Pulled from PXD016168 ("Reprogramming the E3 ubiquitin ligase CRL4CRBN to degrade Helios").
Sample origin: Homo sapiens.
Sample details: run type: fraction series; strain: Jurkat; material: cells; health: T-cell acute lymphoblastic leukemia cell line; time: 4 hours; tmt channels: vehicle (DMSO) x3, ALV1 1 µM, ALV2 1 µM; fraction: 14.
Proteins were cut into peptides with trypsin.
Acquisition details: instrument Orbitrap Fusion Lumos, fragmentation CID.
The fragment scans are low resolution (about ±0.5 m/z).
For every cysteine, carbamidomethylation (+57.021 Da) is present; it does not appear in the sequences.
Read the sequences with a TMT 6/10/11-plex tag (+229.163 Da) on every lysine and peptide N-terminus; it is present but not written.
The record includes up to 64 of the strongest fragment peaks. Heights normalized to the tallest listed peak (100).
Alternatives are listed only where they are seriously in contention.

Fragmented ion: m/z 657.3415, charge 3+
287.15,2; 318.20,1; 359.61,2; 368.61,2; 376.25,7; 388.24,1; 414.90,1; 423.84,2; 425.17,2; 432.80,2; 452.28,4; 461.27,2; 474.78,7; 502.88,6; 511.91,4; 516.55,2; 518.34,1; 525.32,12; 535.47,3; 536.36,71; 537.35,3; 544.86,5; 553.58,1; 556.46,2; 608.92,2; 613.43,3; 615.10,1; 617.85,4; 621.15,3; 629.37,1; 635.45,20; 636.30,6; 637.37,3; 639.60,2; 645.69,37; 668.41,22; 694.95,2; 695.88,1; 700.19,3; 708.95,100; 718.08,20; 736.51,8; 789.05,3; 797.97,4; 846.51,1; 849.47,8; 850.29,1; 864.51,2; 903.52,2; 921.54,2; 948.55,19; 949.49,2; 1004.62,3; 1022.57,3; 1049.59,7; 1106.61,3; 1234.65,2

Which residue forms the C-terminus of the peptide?
It is lysine (K).

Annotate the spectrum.
708.95 b12-H2O^2 | 536.36 y2 | 668.41 b11^2 | 718.08 b12^2 | 635.45 y3 | 948.55 b7 | 525.32 b8^2 | 849.47 b6 | 736.51 y4 | 474.78 b7^2 | 376.25 y1 | 1049.59 b8 | 502.88 y7-H2O^2 | 636.30 y3 M+1 | 544.86 b9-H2O^2 | 511.91 y7^2 | 1022.57 y7 | 1106.61 b9 | 1004.62 y7-H2O | 537.35 y2 M+1 | 789.05 b13-H2O^2 | 1234.65 b10 | 921.54 y6 | 949.49 b7 M+1 | 864.51 y5 | 850.29 b6 M+1

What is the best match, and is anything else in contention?
ESTGNMVTGQTVCK 99%

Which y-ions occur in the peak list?
y1, y2, y3, y4, y5, y6 and y7.

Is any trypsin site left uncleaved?
There are none.

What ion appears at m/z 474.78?
Ion b7^2 is the peak at m/z 474.78: the first 7 residues (ESTGNMV), charge 2+.